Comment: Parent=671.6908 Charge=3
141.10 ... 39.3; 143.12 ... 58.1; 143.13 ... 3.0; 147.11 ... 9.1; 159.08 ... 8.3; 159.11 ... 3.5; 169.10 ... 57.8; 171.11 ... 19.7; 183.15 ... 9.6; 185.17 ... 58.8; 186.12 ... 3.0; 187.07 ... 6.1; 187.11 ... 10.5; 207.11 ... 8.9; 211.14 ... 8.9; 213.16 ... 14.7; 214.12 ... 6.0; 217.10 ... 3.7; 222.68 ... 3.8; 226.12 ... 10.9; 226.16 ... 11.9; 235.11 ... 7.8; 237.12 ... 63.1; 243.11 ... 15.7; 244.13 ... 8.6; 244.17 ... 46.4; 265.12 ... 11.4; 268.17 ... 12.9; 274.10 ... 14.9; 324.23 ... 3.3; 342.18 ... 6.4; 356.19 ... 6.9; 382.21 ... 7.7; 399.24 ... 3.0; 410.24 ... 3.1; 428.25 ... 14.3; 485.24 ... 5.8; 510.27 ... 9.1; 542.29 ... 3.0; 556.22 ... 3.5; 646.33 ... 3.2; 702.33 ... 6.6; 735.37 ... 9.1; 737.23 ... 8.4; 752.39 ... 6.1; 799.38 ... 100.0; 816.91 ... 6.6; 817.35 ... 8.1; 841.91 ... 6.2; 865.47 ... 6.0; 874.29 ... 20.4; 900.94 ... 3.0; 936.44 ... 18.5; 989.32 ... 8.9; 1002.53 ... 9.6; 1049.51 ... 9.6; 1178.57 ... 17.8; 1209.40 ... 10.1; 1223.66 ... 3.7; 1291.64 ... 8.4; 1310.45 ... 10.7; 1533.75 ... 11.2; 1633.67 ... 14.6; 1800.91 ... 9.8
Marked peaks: 799.38 y7, 185.17 a2, 244.17 y2, 936.44 y8, 1178.57 y10, 213.16 b2, 428.25 y4, 268.17 internal-VPA, 226.16 y2-H2O, 1533.75 y13, 1800.91 y16, 1049.51 y9, 147.11 y1, 510.27 internal-PAVNQ, 1291.64 y11, 382.21 internal-PAVN, 356.19 internal-NQI, 702.33 y6, 816.91 y14(2+), 342.18 internal-VNQ, 485.24 internal-NQIE, 556.22 internal-PC(+57.02)NPS, 646.33 y11(2+), 410.24 y4-H2O, 542.29 y5
Peptide call: IVPAVNQIELHPC(+57.02)NPSPK, 99%
Molecular formula: C89H145N25O26S | Precursor error: -0.4 ppm | Cleavages seen: 13 of 17 | Order taken from the database: I1-V2, P3-A4, N6-Q7, P15-S16

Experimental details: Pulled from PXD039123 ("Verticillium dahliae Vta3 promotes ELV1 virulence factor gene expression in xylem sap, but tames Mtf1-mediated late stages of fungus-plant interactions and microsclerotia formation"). This one is from Verticillium dahliae JR2. Conditions of this sample: strain: JR2; material: mycelium; medium: potato dextrose medium; time: 5 days growth; extract: GFP-Trap pull-down eluate. Digestion protease: trypsin. Analysis was carried out on Q Exactive HF. Peaks come from MaxQuant's processed lists, in which most multiply charged fragments are given as 1+.